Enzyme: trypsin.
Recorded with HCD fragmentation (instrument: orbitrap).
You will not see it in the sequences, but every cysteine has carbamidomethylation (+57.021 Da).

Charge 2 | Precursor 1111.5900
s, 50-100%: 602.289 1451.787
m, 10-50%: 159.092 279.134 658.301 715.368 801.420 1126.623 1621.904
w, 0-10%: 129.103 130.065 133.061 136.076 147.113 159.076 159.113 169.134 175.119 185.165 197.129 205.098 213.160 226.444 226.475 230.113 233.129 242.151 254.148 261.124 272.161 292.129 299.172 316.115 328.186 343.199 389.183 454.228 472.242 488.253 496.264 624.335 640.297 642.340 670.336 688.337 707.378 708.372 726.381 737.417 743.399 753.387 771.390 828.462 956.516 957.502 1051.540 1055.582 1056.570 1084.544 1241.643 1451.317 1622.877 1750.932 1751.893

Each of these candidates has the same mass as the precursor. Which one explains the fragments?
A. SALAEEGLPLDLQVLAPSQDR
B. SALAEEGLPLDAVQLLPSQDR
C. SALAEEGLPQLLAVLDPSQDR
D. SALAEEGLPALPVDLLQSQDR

Choose B, SALAEEGLPLDAVQLLPSQDR. Matched b and y ions stand at 13 for A, 17 for B, 11 for C and 11 for D.

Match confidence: almost certain
Fragment ions:
b(2)+	159.08
y(1)+	175.12
QL internal	242.15
b(3)-H2O+	254.15
b(3)+	272.16
AVQ internal	299.17
EEG internal	316.12
b(4)+	343.20
b(5)-H2O+	454.23
b(5)+	472.24
y(5)+	602.29
PLDAVQ internal	624.34
b(7)-H2O+	640.30
b(7)+	658.30
y(6)+	715.37
a(8)+	743.40
b(8)-H2O+	753.39
b(8)+	771.39
y(7)+	828.46
y(8)+	956.52
y(9)+	1055.58
y(10)+	1126.62
y(11)+	1241.64
y(13)+	1451.79
y(15)+	1621.90
y(16)+	1750.93